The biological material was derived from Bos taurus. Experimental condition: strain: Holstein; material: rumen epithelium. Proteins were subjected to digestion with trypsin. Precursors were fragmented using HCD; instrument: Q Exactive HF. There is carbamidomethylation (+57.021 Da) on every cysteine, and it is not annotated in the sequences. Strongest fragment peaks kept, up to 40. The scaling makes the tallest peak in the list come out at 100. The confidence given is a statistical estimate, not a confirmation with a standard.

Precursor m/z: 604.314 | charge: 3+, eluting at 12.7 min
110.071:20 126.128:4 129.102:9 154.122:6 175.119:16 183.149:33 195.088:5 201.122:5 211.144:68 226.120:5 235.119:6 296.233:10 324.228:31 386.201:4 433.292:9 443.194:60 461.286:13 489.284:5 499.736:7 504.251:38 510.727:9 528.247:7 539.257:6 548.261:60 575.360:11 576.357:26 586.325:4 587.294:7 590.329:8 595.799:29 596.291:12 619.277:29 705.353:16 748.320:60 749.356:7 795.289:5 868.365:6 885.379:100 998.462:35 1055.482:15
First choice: DKPHVNVGTIGHVDHGK as its M+1 isotope
Match probability: 0.45
Not ruled out: DKPHVN[+0.9840]VGTIGHVDHGK (0.15)
Precursor neutral mass: 1809.920 Da (M+1 peak)
Fragment matches under the best match:
mz,ion
110.071,imm H
129.102,y1-18
226.120,b2-18
749.356,y7